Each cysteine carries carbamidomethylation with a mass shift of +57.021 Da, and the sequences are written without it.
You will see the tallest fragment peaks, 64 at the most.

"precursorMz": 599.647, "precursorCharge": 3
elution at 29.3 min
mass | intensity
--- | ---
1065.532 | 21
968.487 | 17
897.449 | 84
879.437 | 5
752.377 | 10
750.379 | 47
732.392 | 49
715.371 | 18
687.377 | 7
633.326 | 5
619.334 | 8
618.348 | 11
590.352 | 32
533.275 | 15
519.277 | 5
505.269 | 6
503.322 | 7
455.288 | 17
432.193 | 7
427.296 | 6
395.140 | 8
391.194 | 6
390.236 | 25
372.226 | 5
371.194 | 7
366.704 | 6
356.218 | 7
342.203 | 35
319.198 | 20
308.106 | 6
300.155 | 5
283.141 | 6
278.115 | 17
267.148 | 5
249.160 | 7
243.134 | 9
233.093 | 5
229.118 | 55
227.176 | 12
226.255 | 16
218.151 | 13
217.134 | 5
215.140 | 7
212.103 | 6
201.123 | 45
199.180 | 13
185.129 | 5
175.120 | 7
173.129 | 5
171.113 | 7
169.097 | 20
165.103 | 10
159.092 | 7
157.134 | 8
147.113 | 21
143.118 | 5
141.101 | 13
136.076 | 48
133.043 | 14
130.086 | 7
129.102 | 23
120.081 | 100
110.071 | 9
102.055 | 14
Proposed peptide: VELLYNPAFCSLATAK 0.99
Bonds covered: 14 of 15
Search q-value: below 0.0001
Species: Bos taurus
Precursor neutral mass: 1795.919 Da
Stretches of unproven order: V1-E2
Fragment ions:
E immonium	102.055
F immonium	120.081
y1-18	129.102
y1-17	130.086
C(cam) immonium	133.043
Y immonium	136.076
internal PA-28	141.101
y1	147.113
internal LA-28	157.134
internal PA	169.097
internal LA	185.129
internal LL-28	199.180
a2	201.123
internal NP	212.103
internal EL-28	215.140
y2	218.151
internal LL	227.176
b2	229.118
internal EL	243.134
internal YN	278.115
internal NPA	283.141
internal FC	308.106
y3	319.198
b3	342.203
internal ELL	356.218
y4-18	372.226
y4	390.236
internal FCS	395.140
internal CSLA	432.193
b4	455.288
y5	503.322
y10(2+)	533.275
y6	590.352
b5	618.348
b6-17	715.371
b6	732.392
y7	750.379
y8-18	879.437
y8	897.449
y9	968.487
y10	1065.532

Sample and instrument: The material is from Homo sapiens. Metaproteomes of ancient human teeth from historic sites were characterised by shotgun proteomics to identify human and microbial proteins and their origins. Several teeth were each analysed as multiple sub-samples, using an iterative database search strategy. The sample: material: ancient tooth. Proteolysis: trypsin. Measurements were performed with Orbitrap Exploris 480 as the instrument.